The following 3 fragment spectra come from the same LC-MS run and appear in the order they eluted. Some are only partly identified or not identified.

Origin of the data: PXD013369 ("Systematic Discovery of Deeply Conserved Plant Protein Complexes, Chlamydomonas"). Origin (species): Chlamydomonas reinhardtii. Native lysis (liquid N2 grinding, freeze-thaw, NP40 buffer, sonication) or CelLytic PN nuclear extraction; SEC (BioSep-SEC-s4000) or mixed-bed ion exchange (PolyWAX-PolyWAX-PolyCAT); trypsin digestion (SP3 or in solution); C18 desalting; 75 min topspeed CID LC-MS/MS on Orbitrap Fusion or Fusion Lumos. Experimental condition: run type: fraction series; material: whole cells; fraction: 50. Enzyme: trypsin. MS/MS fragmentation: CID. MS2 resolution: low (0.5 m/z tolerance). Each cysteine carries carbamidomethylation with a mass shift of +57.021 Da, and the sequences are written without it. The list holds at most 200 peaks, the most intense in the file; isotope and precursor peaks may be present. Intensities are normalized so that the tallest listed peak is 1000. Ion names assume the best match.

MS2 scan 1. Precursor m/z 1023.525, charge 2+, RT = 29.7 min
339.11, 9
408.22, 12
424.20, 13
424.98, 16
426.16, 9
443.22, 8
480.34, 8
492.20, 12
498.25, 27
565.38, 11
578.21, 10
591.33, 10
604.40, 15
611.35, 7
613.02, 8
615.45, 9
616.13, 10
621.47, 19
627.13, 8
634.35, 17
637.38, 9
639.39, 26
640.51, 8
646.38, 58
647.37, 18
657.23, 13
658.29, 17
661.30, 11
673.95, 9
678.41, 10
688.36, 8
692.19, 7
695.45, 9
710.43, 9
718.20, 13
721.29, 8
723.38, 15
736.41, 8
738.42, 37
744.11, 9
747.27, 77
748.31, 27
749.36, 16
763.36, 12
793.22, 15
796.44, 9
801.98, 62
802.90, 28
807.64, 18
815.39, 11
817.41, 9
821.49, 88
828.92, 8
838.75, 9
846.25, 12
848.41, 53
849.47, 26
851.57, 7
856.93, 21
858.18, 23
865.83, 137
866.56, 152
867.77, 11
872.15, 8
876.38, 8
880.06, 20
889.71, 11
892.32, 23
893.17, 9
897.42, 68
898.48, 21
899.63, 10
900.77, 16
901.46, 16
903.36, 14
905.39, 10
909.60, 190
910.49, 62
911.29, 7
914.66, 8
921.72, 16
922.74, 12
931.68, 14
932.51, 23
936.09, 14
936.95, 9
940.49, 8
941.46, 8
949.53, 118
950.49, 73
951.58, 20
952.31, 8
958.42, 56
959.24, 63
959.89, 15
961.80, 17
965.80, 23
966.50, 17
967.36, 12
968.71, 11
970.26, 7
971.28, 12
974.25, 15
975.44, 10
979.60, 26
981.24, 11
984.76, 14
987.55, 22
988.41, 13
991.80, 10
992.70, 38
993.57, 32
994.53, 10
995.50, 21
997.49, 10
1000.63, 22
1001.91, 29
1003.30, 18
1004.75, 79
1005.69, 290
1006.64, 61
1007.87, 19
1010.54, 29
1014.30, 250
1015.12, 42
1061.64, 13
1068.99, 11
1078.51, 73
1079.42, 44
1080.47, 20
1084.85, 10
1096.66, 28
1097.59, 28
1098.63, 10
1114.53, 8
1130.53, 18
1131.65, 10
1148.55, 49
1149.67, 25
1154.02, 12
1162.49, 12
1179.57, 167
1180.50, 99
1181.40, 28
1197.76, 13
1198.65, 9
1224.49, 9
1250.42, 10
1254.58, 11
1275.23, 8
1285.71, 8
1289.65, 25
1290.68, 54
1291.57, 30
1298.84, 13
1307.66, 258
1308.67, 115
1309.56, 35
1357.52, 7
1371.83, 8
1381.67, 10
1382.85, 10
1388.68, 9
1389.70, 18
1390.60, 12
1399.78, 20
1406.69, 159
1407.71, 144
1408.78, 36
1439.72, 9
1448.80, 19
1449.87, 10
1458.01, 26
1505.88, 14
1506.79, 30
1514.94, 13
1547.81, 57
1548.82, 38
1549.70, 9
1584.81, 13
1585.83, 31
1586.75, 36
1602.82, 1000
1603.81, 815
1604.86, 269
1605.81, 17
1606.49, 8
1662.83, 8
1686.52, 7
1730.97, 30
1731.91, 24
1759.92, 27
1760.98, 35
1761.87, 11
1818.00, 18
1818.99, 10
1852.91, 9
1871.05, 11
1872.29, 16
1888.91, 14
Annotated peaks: 639.39 -> b6, 640.51 -> b6 M+1, 646.38 -> y6, 647.37 -> y6 M+1, 738.42 -> b7, 747.27 -> y7, 748.31 -> y7 M+1, 801.98 -> y15^2+, 848.41 -> y8, 865.83 -> y16^2+, 866.56 -> b8, 909.60 -> y17^2+, 932.51 -> y9-17, 949.53 -> y9 or b9-18, 1014.30 -> precursor-18^2+, 1078.51 -> y10, 1079.42 -> y10 M+1, 1096.66 -> b10, 1179.57 -> y11, 1180.50 -> y11 M+1, 1289.65 -> y12-18, 1290.68 -> y12-17, 1291.57 -> y12-17 M+1, 1307.66 -> y12, 1308.67 -> y12 M+1, 1399.78 -> b13, 1406.69 -> y13, 1407.71 -> y13 M+1, 1585.83 -> y15-17, 1586.75 -> y15-17 M+1, 1602.82 -> y15, 1603.81 -> y15 M+1, 1730.97 -> y16, 1731.91 -> y16 M+1
Likeliest peptide: NLSKPVVQTETTTGGGNWR picked at isotope +1
Match probability: 99%
Share of listed intensity explained: 56% | Order not fixed by the main ion series: N1-L2, P5-V6, G14-R19

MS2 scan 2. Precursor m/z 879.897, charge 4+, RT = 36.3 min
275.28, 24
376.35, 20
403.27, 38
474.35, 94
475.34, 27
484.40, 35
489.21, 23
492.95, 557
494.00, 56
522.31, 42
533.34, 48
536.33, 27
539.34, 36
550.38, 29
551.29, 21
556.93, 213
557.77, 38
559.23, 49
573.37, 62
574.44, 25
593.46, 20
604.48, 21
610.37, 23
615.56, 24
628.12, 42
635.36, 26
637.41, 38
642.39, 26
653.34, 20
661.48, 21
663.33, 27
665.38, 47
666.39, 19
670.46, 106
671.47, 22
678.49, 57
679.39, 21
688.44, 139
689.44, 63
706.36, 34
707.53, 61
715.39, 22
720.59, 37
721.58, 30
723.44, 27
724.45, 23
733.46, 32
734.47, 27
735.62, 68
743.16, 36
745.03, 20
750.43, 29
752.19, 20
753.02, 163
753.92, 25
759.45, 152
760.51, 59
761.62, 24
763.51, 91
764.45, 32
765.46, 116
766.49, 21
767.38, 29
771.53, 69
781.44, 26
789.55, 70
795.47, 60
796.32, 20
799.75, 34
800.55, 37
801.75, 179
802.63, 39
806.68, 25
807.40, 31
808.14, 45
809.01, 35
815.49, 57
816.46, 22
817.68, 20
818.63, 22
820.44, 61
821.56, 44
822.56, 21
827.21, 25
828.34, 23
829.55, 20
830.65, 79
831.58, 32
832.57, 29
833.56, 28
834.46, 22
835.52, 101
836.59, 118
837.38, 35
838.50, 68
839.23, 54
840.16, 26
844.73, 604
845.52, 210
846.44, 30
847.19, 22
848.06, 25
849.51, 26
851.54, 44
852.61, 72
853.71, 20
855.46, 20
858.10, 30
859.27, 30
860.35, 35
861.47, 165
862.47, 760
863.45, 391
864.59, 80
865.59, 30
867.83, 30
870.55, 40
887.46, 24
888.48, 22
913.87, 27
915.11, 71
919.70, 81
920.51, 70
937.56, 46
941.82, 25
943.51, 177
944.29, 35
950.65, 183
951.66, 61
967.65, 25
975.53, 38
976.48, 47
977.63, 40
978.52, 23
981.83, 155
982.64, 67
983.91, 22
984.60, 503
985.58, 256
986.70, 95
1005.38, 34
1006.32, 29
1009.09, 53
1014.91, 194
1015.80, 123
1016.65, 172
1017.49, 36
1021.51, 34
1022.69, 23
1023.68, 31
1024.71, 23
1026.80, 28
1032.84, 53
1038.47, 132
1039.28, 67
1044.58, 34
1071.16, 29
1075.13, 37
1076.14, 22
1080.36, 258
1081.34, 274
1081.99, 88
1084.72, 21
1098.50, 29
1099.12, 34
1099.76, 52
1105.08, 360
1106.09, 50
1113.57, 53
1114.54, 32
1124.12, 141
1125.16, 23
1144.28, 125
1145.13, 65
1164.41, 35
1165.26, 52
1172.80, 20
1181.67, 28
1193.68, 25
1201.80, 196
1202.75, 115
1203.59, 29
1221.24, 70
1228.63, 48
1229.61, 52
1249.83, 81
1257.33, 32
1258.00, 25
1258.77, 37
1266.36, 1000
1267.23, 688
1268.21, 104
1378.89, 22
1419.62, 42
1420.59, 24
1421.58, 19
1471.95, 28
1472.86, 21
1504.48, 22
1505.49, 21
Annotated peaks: 275.28 -> y3, 403.27 -> y4, 474.35 -> y5, 475.34 -> y5 M+1, 556.93 -> b9^2+, 573.37 -> y6, 574.44 -> y6 M+1, 642.39 -> b5, 670.46 -> y7-18, 671.47 -> y7-18 M+1, 688.44 -> y7, 689.44 -> y7 M+1, 759.45 -> y8, 760.51 -> y8 M+1, 801.75 -> b20^3+, 836.59 -> b7-18, 887.46 -> y9, 919.70 -> b23^3+, 943.51 -> b24^3+, 950.65 -> b16^2+, 981.83 -> b25^3+, 984.60 -> y10, 985.58 -> y10 M+1, 1038.47 -> b27^3+, 1080.36 -> b18^2+, 1113.57 -> y11, 1114.54 -> y11 M+1, 1144.28 -> b19^2+, 1201.80 -> b20^2+, 1228.63 -> y12, 1266.36 -> b21^2+
Likeliest peptide: KRVEEPDEEPMEEETAMQQDEPQADVAQAGK picked at isotope +2
Match probability: 70%
Close rivals: KRVEEPDEEPMEEETAMQ(+0.98)QDEPQADVAQAGK picked at isotope +1 20%; KRVEEPDEEPMEEETAMQQ(+0.98)DEPQADVAQAGK picked at isotope +1 5%
A deamidated peptide is hard to tell from a heavier isotope of the unmodified one.

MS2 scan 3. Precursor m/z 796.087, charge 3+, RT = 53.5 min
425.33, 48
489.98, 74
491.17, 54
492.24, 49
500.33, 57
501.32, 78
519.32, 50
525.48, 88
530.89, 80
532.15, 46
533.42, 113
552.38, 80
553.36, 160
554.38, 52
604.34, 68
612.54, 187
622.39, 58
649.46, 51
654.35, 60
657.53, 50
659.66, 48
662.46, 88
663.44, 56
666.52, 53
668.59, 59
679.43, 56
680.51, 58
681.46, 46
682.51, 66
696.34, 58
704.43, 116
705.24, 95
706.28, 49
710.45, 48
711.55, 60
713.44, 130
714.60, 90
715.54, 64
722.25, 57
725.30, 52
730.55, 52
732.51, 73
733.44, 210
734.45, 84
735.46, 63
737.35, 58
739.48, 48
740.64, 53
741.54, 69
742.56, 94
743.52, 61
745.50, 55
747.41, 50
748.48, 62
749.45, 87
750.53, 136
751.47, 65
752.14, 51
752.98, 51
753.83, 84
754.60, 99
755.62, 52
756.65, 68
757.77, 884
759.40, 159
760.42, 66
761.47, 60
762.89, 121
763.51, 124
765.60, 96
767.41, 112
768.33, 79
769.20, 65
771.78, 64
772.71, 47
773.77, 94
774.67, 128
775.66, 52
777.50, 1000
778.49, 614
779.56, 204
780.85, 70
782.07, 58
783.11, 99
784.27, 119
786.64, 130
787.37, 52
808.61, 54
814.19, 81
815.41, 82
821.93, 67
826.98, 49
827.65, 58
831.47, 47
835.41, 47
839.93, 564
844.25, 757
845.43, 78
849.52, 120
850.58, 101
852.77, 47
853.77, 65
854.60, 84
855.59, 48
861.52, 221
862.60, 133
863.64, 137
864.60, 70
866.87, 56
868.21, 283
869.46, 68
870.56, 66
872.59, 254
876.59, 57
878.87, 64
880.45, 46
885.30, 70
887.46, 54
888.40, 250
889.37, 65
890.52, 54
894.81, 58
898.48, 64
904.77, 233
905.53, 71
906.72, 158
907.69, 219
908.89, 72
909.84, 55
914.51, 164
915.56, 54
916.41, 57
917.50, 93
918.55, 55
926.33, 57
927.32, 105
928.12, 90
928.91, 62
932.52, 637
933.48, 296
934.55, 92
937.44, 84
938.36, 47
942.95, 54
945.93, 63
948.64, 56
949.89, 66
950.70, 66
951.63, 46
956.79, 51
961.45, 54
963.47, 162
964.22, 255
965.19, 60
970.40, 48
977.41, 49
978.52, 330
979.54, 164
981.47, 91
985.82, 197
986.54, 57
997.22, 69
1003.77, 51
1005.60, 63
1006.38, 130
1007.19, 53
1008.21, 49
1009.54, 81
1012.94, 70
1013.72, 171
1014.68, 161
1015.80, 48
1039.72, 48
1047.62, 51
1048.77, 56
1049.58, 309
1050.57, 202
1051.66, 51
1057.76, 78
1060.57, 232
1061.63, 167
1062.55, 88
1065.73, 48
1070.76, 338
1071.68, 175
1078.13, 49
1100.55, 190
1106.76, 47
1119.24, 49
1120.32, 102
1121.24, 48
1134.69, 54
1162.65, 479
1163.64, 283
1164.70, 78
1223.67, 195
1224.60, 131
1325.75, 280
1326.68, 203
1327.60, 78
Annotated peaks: 525.48 -> b9^2+, 533.42 -> y5, 612.54 -> y11^2+, 662.46 -> y6, 679.43 -> b5, 704.43 -> y13^2+, 733.44 -> y7, 734.45 -> y7 M+1, 750.53 -> a6, 757.77 -> y20^3+, 762.89 -> b13^2+, 849.52 -> b7, 861.52 -> y8, 914.51 -> y9-18, 915.56 -> y9-18 M+1, 927.32 -> b16^2+ or y17^2+, 932.52 -> y9, 933.48 -> y9 M+1, 978.52 -> b8, 979.54 -> b8 M+1, 1049.58 -> b9, 1050.57 -> b9 M+1, 1060.57 -> y10, 1061.63 -> y10 M+1, 1070.76 -> b19^2+, 1120.32 -> b20^2+, 1162.65 -> b10, 1163.64 -> b10 M+1, 1223.67 -> y11, 1224.60 -> y11 M+1, 1325.75 -> b11, 1326.68 -> b11 M+1
Likeliest peptide: DRFLFVAEAIYKAQAETGEVK picked at isotope +1
Match probability: 99%
Share of listed intensity explained: 31% | Order not fixed by the main ion series: R2-F5, V6-A7, T17-E19